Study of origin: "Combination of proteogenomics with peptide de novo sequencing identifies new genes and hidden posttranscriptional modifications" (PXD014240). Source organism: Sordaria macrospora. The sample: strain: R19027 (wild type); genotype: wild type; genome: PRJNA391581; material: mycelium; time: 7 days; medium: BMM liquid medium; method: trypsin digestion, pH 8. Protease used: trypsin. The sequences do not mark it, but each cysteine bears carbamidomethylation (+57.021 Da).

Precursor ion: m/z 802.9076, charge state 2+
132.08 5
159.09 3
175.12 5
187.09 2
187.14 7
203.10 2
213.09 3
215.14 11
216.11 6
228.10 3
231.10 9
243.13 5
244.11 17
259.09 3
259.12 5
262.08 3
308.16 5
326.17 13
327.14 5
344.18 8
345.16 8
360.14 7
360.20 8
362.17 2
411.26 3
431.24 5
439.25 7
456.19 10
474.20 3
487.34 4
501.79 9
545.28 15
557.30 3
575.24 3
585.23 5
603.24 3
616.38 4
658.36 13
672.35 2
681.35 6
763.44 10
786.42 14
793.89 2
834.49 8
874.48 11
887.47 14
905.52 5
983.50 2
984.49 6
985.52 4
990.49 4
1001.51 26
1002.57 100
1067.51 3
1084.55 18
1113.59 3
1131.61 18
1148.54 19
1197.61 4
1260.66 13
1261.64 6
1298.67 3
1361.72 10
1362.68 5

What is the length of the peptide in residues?
Residue count: 14.

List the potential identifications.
{"GWTEEPAAFEALRK": 0.99}

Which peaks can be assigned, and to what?
487.34 y4, 616.38 y5, 763.44 y6, 834.49 y7, 905.52 y8, 1002.57 y9, 501.79 y9++, 1131.61 y10, 1260.66 y11, 1361.72 y12, 681.35 y12++, 244.11 b2, 345.16 b3, 474.20 b4, 603.24 b5, 1113.59 y10-H2O, 557.30 y10-H2O++, 672.35 y12-H2O++, 327.14 b3-H2O, 456.19 b4-H2O, 585.23 b5-H2O, 216.11 a2, 575.24 a5, 793.89 precursor-H2O++, 203.10 internal-TE-CO, 213.09 internal-TE-H2O, 231.10 internal-TE, 259.09 internal-EE, 360.14 internal-TEE, 159.09 immonium W
Another precursor seems to contribute: EITIM(+15.99)NTQINAGQR [z=2] - 175.12 y1, 243.13 b2, 344.18 b3, 360.20 y3, 431.24 y4, 545.28 y5, 658.36 y6, 786.42 y7, 887.47 y8, 1001.51 y9, 1148.54 y10, 1261.64 y11, 1362.68 y12